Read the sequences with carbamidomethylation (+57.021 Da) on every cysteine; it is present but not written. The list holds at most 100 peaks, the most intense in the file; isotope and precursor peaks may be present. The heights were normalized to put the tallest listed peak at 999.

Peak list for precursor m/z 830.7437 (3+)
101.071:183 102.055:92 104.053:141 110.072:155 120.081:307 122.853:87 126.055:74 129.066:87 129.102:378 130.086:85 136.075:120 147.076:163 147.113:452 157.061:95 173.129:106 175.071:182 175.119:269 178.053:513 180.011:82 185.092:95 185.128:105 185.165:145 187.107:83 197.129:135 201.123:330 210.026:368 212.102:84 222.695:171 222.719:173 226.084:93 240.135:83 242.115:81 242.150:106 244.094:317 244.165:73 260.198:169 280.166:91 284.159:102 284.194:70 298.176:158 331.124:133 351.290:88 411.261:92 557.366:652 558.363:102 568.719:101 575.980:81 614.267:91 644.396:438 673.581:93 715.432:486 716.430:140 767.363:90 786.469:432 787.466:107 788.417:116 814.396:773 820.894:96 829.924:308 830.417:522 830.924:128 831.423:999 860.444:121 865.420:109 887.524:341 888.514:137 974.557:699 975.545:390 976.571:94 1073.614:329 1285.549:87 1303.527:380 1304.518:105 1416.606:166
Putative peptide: SSSSSSQPEHSAMLVSTAASPSLIK selected as M+1, 90%
Bond coverage: 11 of 24 | From protein: Lamina-associated polypeptide 2, isoform alpha (TMPO, P42166) | Position in protein: 291-315 | Protein's organism: Homo sapiens | Order not fixed by the main ion series: S3-M13, P21-L23
Identified fragments:
y10+: 974.557
y5+: 557.366
p+++: 830.417
y7+: 715.432
y1+: 147.113
y6+: 644.396
y8+: 786.469
b13+: 1303.527
y1-H2O+: 129.102
y9+: 887.524
int(SL): 201.123
y11+: 1073.614
b3-H2O+: 244.094
Q immonium: 101.071
b2+: 175.071
y2+: 260.198
b14+: 1416.606
a2+: 147.076
int(PSL): 298.176
H immonium: 110.072
M immonium: 104.053
y7+ M+1: 716.430
b4-H2O+: 331.124
y8+ M+1: 787.466
int(SL-CO): 173.129
b2-H2O+: 157.061
int(SP): 185.092
E immonium: 102.055
int(PSLI): 411.261
int(PSL-H2O): 280.166
y1-NH3+: 130.086
int(VS): 187.107

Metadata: Organism of origin: Homo sapiens. The sample: material: colon tissue; method: LC-MS/MS, Q Exactive HF. The protease here was trypsin. The peptide ions were fragmented by HCD.